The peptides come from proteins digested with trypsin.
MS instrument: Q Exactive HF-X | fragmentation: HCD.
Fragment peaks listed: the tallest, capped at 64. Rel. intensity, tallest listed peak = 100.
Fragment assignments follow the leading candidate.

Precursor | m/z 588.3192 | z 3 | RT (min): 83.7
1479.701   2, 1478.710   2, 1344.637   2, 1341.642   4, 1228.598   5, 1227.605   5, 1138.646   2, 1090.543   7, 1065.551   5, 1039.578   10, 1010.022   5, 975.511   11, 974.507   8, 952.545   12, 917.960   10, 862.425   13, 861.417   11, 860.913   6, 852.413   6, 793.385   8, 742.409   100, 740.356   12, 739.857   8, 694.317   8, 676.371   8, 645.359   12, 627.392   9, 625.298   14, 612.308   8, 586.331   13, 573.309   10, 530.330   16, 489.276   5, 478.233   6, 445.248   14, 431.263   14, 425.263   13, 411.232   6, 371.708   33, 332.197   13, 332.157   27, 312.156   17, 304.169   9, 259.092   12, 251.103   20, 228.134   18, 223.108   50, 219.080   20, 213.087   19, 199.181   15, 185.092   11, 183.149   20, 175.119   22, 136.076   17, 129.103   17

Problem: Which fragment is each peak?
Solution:
mz,ion
332.197,y3
431.263,y4
530.330,y5
645.359,y6
742.409,y7
371.708,y7^2
952.545,y9
1039.578,y10
1138.646,y11
251.103,b2
478.233,b4
625.298,b5
129.103,y1-H2O
793.385,b7-H2O
223.108,a2
185.092,int SP
213.087,int PD
228.134,int LN
312.156,int PDV
136.076,immonium Y

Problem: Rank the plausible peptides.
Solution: SYLNFVSPLPDVVGQK (firm)
Another precursor seems to contribute: M(ox)ALIQMGSVEEAVQALIELHNHDLGENHHLR, charge 6, m/z 587.63; its peaks: y1 175.119, b2 219.080, y3 425.263, b4 445.248, b5 573.309, y7 862.425, y8 975.511, y9 1090.543, y10 1227.605, y11 1341.642